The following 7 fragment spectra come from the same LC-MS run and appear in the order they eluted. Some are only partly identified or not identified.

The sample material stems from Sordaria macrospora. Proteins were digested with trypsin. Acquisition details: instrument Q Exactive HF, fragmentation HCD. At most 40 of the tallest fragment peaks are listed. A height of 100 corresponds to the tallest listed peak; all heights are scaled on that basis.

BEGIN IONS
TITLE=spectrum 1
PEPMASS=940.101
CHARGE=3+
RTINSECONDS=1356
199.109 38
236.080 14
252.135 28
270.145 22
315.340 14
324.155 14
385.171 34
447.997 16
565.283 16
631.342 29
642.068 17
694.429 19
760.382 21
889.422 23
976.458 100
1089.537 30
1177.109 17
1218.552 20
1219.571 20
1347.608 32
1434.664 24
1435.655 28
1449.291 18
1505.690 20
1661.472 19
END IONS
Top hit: TPAN(+0.98)GKKEEDQNASEELSEEDQQLK
Assignment confidence: likely
Lower-ranked matches: TPANGKKEEDQN(+0.98)ASEELSEEDQQLK (unlikely)
Taxon: Sordaria macrospora
Identified fragments, taking the likeliest candidate: y5 at 631.34, y6 at 760.38, y7 at 889.42, y8 at 976.46, y9 at 1089.54, y11 at 1347.61, y12 at 1434.66, y13 at 1505.69, b2 at 199.11, b3 at 270.15, b4 at 385.17, b3-H2O at 252.14

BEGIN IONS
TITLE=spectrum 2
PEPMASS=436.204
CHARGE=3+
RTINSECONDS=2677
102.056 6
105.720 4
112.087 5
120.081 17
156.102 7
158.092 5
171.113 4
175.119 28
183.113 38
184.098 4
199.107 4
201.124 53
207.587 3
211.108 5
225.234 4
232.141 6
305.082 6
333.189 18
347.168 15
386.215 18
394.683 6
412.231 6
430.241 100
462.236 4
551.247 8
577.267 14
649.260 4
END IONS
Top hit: MGDDAKEQPTGR at M+2
Assignment confidence: likely
Identified fragments: y1 at 175.12, y2 at 232.14, y3 at 333.19, y4 at 430.24, y1-NH3 at 158.09, y4-H2O at 412.23, internal PT-CO at 171.11, internal PT at 199.11, imm. E at 102.06, imm. R-NH3 at 112.09

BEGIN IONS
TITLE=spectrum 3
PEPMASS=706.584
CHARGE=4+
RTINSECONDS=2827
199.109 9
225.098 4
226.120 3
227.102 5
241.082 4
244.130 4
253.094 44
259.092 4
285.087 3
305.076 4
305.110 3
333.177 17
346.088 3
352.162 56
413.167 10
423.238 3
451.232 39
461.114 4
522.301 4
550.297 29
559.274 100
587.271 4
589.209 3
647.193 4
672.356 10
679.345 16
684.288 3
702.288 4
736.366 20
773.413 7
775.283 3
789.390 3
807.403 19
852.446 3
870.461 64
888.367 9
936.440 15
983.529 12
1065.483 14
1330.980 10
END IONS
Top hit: DHVVVEGAEEWDDDDKLPTIPEGEK at M+1
Assignment confidence: confident
Mods: none
Calculated mass: 2821.2930 Da
Bond coverage: 14 of 24
Taxon: Sordaria macrospora
Order taken from the database: D1-H2, W11-L17, P21-E22, G23-K25
Identified fragments: y3 at 333.18, y5 at 559.27, y6 at 672.36, y7 at 773.41, y8 at 870.46, b2 at 253.09, b3 at 352.16, b4 at 451.23, b4 2+ at 226.12, b5 at 550.30, b6 at 679.35, b7 at 736.37, b8 at 807.40, b9 at 936.44, b10 at 1065.48, y8-H2O at 852.45, b8-H2O at 789.39, a2 at 225.10, a4 at 423.24, a5 at 522.30, internal PT at 199.11, internal PE at 227.10, internal EE-H2O at 241.08, internal DK at 244.13, internal EE at 259.09, internal DDD at 346.09, internal PEGE at 413.17, internal DDDD at 461.11

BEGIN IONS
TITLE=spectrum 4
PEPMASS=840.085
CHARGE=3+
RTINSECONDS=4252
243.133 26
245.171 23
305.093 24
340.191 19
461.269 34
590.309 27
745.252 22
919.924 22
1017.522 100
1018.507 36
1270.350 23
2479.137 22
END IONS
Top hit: NTITM(+15.99)VAEPLEDGIAQDIESGAVK at M+1
Assignment confidence: possible
Lower-ranked matches: N(+0.98)TITM(+15.99)VAEPLEDGIAQDIESGAVK (unlikely)
A deamidated peptide is hard to tell from a heavier isotope of the unmodified one.
Identified fragments, taking the likeliest candidate: y5 at 461.27, y6 at 590.31, y10 at 1017.52, internal LE at 243.13

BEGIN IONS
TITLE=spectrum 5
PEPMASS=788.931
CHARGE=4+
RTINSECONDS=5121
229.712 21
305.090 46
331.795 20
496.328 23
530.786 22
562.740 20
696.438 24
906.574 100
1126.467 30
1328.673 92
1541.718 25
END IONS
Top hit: IFFDLSC(+57.02)QDLPPIIETNLQPITVVLHK at M+2
Assignment confidence: possible
Identified fragments: y4 at 496.33, y6 at 696.44, y8 at 906.57, b9 at 1126.47

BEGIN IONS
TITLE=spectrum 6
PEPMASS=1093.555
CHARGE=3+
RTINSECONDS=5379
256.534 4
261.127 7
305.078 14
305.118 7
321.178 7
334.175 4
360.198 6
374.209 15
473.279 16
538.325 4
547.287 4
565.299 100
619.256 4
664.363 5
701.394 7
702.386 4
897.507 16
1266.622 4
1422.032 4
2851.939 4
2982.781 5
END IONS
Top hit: LM(+15.99)LVLDPVPVVIEDADEFDGSELTVPFSSK at M+1
Assignment confidence: probable
Mods: oxidation on M2
Calculated mass: 3276.6363 Da
Bond coverage: 9 of 29
Taxon: Sordaria macrospora
Order taken from the database: L1-M2, L5-D6, P7-V8, P9-F18, D19-T24, P26-F27, S28-K30
Identified fragments: y3 at 321.18, y5 at 565.30, y6 at 664.36, y12 at 1266.62, b2 at 261.13, b3 at 374.21, b4 at 473.28, b6 at 701.39, b8 at 897.51, y5-H2O at 547.29, internal M(+15.99)LV at 360.20, internal PVVIE at 538.33

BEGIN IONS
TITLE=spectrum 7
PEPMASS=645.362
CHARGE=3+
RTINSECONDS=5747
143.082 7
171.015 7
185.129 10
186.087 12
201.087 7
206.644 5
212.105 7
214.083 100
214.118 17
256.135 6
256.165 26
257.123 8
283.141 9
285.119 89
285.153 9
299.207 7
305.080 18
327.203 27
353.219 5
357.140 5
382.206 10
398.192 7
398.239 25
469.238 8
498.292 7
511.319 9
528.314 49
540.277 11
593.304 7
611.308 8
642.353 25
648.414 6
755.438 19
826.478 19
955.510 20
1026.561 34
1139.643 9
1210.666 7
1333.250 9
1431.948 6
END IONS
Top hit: (+27.99)-NAAIAAALAIAEAINPNAVK
Assignment confidence: probable
Mods: formylation on the N-terminus
Calculated mass: 1933.0633 Da
Bond coverage: 13 of 19
Taxon: Sordaria macrospora
Order taken from the database: N1-A2, I4-A5, P16-K20
Identified fragments: y5 at 528.31, y6 at 642.35, y7 at 755.44, y8 at 826.48, y9 at 955.51, y10 at 1026.56, y11 at 1139.64, y12 at 1210.67, b2 at 214.08, b3 at 285.12, b5 at 469.24, b6 at 540.28, b7 at 611.31, y3-H2O at 299.21, b7-H2O at 593.30, a2 at 186.09, a3 at 257.12, internal AA at 143.08, internal AI at 185.13, internal AE at 201.09, internal NP at 212.11, internal AAA at 214.12, internal AAI at 256.17, internal PNA at 283.14, internal NAV at 285.15, internal AAIA at 327.20, internal PNAV at 382.21